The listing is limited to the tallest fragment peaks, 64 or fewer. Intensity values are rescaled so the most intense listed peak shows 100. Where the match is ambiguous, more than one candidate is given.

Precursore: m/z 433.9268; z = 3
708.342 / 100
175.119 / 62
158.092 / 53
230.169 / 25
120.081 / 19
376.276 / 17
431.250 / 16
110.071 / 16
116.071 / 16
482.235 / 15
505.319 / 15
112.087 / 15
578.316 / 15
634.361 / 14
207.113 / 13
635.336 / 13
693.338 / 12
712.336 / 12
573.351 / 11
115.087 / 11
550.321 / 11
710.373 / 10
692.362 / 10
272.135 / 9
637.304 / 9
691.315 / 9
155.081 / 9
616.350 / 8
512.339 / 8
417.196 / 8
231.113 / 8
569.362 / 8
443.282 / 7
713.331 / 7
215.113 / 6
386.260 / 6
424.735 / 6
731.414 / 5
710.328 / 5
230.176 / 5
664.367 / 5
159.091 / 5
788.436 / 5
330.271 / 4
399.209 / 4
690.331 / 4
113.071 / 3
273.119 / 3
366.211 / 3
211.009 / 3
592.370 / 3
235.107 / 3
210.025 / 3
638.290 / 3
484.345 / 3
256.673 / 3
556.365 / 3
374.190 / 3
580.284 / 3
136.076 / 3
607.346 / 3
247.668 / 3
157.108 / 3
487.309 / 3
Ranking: {"GPK(tmt)GPEEK(tmt)": "99%"}
Molecular formula: C52[13C]8H100N12[15N]2O17
Calculated monoisotopic mass: 1298.7600 Da
Share of listed intensity explained: 20%
Backbone bonds with an ion: 6 of 7
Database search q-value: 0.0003
Protein: Heterogeneous nuclear ribonucleoprotein U (Hnrnpu, Q8VEK3)
Protein positions: 463-470
Taxon: Mus musculus
Precursor neutral mass: 1298.759 Da
Interpreted peaks:
- 155.081: b(2)
- 230.169: intact tag
- 247.668: b(3)-H2O^2
- 256.673: b(3)^2
- 366.211: y(4)^2
- 376.276: y(1)
- 484.345: a(3)
- 487.309: y(2)-H2O
- 505.319: y(2)
- 512.339: b(3)
- 569.362: b(4)
- 573.351: y(6)^2
- 616.350: y(3)-H2O
- 634.361: y(3)
- 731.414: y(4)
- 788.436: y(5)

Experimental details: The analysed material came from Mus musculus. Sample conditions: strain: C57BL/6N; sex: male and female mixed in TMT set. The proteins underwent trypsin digestion. MS2 spectra: HCD, acquired on Orbitrap Exploris 240.